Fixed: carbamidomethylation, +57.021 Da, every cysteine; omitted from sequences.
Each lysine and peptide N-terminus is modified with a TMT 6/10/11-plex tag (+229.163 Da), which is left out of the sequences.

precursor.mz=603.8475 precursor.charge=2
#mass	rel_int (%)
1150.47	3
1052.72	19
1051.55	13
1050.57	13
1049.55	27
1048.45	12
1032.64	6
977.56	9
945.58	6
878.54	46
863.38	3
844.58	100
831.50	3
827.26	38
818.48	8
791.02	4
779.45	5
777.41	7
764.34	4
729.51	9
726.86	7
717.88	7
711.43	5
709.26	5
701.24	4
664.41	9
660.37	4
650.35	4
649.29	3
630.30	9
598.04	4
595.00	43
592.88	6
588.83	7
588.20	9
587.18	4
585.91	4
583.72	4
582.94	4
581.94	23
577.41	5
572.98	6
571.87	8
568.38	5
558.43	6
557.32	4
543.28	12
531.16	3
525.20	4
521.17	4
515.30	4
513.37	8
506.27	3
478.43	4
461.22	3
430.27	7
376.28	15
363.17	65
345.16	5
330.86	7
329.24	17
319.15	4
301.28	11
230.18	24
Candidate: VTISVDTSR, firm
Chemical formula: C48[13C]4H92N13[15N]O18
Calculated monoisotopic mass: 1205.6819 Da
Explained intensity: 50%
Bond coverage: 8 of 8
Source protein: Immunoglobulin delta heavy chain (P0DOX3)
Species: Homo sapiens
Order taken from the database: none
Ions assigned: {"301.28": "a1", "329.24": "b1", "345.16": "y3-H2O", "363.17": "y3", "430.27": "b2", "461.22": "y4-NH3", "515.30": "a3", "543.28": "b3", "577.41": "y5", "595.00": "precursor-H2O++", "630.30": "b4", "664.41": "y6", "711.43": "b5-H2O", "729.51": "b5", "777.41": "y7", "844.58": "b6", "878.54": "y8", "945.58": "b7", "1032.64": "b8"}

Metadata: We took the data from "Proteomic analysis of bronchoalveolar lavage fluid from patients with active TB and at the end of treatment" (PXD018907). The biological source of the sample is Homo sapiens. BALF supernatant filtered, concentrated, albumin/IgG depleted, acetone precipitated, FASP trypsin digestion, TMT 10-plex labelling, pooled, C18 StageTip high-pH fractionation (10 fractions); nanoLC C18, Orbitrap Fusion Lumos, positive DDA SPS-MS3. The sample: material: bronchoalveolar lavage fluid supernatant; mixed groups: active TB pretreatment and end of treatment in one TMT set; extract: albumin and IgG depleted, C18 StageTip fractionated peptides; fraction: fraction 3. The enzyme used for digestion was trypsin. MS/MS on Orbitrap Fusion Lumos, fragmentation by CID. Fragments were measured at unit resolution, so match them within 0.5 m/z.